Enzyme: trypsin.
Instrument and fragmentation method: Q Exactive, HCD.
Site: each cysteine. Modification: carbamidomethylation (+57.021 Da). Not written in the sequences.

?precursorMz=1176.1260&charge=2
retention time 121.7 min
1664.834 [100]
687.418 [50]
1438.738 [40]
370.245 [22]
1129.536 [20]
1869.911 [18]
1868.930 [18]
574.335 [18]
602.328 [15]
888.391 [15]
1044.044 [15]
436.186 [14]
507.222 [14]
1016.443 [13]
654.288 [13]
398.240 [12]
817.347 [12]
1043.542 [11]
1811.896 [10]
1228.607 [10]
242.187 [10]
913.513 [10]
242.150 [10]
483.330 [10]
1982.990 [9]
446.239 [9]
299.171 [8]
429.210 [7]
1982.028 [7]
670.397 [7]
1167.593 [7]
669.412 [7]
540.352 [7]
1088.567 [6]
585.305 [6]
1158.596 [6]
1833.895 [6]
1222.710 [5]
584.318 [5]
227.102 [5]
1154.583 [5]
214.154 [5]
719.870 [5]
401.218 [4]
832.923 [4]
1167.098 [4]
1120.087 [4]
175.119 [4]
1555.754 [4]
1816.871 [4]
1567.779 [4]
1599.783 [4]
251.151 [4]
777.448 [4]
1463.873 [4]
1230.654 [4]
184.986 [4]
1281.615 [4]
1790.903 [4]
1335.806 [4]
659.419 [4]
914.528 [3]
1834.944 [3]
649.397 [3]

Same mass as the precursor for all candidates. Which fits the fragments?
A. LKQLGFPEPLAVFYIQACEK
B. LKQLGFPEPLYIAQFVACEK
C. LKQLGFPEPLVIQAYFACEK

Candidate C.

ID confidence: very high
Peak labels: y3 at 436.19; y4 at 507.22; y5 at 654.29; y6 at 817.35; y7 at 888.39; y8 at 1016.44; y9 at 1129.54; y10 at 1228.61; y12 at 1438.74; y12 2+ at 719.87; y13 at 1567.78; y14 at 1664.83; y14 2+ at 832.92; y15 at 1811.90; y16 at 1868.93; y17 at 1982.03; b2 at 242.19; b3 at 370.25; b4 at 483.33; b5 at 540.35; b6 at 687.42; b8 at 913.51; b11 at 1222.71; b12 at 1335.81; b13 at 1463.87; b6-H2O at 669.41; b6-NH3 at 670.40; a6 at 659.42; int(QL-CO) at 214.15; int(PE) at 227.10; int(QL) at 242.15; int(QLG) at 299.17; int(QLGF) at 446.24